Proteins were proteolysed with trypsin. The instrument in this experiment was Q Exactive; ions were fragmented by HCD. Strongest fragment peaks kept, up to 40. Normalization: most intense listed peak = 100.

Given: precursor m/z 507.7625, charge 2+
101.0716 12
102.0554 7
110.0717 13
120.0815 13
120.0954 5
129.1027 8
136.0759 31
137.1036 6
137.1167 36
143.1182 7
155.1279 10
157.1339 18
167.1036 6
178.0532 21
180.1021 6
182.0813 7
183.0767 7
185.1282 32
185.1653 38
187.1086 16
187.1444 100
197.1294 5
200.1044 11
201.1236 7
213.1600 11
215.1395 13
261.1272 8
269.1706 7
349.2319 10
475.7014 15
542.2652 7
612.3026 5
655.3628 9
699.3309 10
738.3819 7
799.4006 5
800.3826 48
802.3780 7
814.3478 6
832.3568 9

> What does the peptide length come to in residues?
8 residues in total.

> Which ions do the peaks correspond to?
y1	185.13
y4	612.30
y5	699.33
y6	800.38
b2	215.14
b2-H2O	197.13
a2	187.14
immonium Y	136.08

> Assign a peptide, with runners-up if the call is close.
TITSTYYR[Label:13C(6)15N(4)]
ID confidence: confident, 99%
Other contenders: none

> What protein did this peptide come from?
Ras-related protein Rab-35 (RAB35, Q15286, Homo sapiens), residues 72 to 79.

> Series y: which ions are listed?
y1, y4, y5 and y6.

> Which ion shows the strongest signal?
The identity of the m/z 187.1444 peak is a2: the first 2 residues (TI), charge 1+, minus CO.